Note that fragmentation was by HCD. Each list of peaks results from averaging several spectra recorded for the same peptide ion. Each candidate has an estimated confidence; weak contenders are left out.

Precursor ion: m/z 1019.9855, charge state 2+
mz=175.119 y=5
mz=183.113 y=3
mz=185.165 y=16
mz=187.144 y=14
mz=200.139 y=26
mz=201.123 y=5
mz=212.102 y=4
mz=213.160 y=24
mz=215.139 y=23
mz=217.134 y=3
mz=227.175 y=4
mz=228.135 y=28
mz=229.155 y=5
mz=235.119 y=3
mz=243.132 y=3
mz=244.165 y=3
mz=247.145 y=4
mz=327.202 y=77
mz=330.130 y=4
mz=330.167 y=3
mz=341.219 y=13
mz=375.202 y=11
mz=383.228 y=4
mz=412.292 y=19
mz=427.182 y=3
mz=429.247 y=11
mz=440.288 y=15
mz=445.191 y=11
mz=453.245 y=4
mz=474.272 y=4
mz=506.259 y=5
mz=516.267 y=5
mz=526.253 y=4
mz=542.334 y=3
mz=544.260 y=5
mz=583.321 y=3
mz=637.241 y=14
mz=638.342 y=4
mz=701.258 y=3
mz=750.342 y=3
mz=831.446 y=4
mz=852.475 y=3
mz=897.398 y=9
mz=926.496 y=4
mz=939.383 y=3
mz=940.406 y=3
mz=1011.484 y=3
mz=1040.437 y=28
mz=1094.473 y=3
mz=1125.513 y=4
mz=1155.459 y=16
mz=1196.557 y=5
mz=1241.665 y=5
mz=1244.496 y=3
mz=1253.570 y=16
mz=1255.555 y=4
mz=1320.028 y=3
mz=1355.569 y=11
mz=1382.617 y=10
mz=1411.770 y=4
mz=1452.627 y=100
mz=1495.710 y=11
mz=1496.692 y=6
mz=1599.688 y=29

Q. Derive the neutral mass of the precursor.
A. Evaluating 2 × (m/z − 1.00728) gives 2037.956 Da.

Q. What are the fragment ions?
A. a2 187.144, b2 215.139, int(DDV) 330.130, b3 330.167, b4-H2O 427.182, b4 445.191, a5 516.267, b5-H2O 526.253, b5 544.260, y6 637.241, y7 750.342, y8 897.398, prec-NH3 2+ 1011.484, y10 1125.513, y11 1196.557, y12 1253.570, y13 1382.617, y14 1495.710, y14 isotope 1496.692

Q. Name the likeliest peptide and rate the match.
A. TLDDVIEGADIFLGC(+57.02)SGPK(+31.99)
Estimated confidence: high
Alternative assignments: nothing close

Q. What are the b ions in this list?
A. b2, b3, b4 and b5.

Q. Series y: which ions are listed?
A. y6, y7, y8, y10, y11, y12, y13 and y14.